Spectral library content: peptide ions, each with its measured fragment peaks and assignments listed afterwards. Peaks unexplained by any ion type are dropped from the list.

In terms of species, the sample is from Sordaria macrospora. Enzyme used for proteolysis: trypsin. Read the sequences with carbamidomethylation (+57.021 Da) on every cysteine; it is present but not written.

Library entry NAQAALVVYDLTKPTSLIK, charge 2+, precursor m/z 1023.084
147.111 9 y1
158.092 4 a2
186.087 10 b2
256.165 6 internal AAL
271.142 11 internal AQA
297.118 7 b3-NH3
314.146 53 b3
355.233 8 internal AALV
368.154 10 b4-NH3
385.183 44 b4
399.226 6 internal PTSL
439.192 39 b5-NH3
456.219 53 b5
541.312 4 a6
552.278 43 b6-NH3
569.302 48 b6
640.392 13 y6-H2O
651.349 32 b7-NH3
658.413 91 y6
668.374 40 b7
750.408 10 b8-NH3
767.435 8 b8
786.508 26 y7
887.557 22 y8
1000.647 36 y9
1115.675 36 y10
1261.711 9 y11-NH3
1278.733 53 y11
1359.766 6 y12-H2O
1360.769 7 y12-NH3
1377.802 100 y12
1476.872 35 y13
1589.946 26 y14
Confidence: 99%

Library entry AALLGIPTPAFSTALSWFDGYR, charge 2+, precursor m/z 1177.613
175.119 4 y1
256.166 24 b3
268.167 4 internal GIP
284.196 6 internal LLG
316.164 3 internal PAF
341.255 4 a4
355.234 15 internal ALLG
369.249 3 b4
381.249 25 internal LGIP
395.205 45 y3
398.276 57 a5
426.271 100 b5
511.359 23 a6
539.352 16 b6
657.298 5 y5
843.377 8 y6
930.414 22 y7
1043.498 12 y8
1114.532 12 y9
1215.578 5 y10
1216.582 5 y10 M+1
1302.627 11 y11
1449.677 15 y12
1617.766 39 y14
1797.864 7 y16-H2O
1798.867 10 y16-NH3
1985.964 17 y18
Confidence: 99%

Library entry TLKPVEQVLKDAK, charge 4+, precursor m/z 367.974
102.055 4 Imm-E
129.102 100 y1-H2O
130.086 5 y1-NH3
147.113 10 y1
187.144 24 a2
197.129 11 b2-H2O
200.139 4 y2-H2O
201.123 3 y2-NH3
215.139 3 b2
218.150 31 y2
240.099 2 internal EQ-H2O
242.186 8 internal LK
244.129 2 internal KD
258.109 2 internal EQ
315.165 1 y3-H2O
325.224 1 b3-H2O
326.171 5 internal PVE
333.176 11 y3
443.258 2 y4-H2O
444.246 2 y4-NH3
454.228 4 internal PVEQ
456.755 1 y8-H2O^2+
461.272 9 y4
553.297 5 internal PVEQV
554.821 1 y10-H2O^2+
556.342 1 y5-H2O
574.357 11 y5
666.382 1 internal PVEQVL
673.423 6 y6
783.476 1 y7-H2O
801.480 4 y7
912.513 2 y8-H2O
930.523 19 y8
1029.585 7 y9
1126.641 21 y10
Confidence: 99%

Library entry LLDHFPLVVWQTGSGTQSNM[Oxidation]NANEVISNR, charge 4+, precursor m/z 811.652
230.114 3 internal QT
244.092 2 internal NE
258.159 2 internal VW-CO
262.085 2 internal NM[Oxidation]
272.135 2 y2-NH3
286.155 6 internal VW
289.161 6 y2
315.145 13 internal WQ
359.165 4 y3-NH3
376.193 52 y3
414.211 2 internal VWQ
416.192 4 internal WQT
479.259 6 b4
489.278 48 y4
513.245 2 internal LDHF
588.346 34 y5
598.335 9 a5
626.330 35 b5
699.373 3 y6-H2O
717.389 22 y6
723.383 4 b6
725.392 3 b12^2+
797.376 2 y14^2+
814.411 4 y7-NH3
831.430 47 y7
836.467 20 b7
902.470 19 y8
935.535 63 b8
999.480 6 y9-NH3
1006.606 7 a9
1016.512 27 y9
1034.604 100 b9
1163.560 5 y10
1192.684 2 a10
1220.680 23 b10
1277.599 7 y11
1300.616 6 y24-H2O^2+
1348.753 5 b11
1364.632 8 y12
Confidence: 99%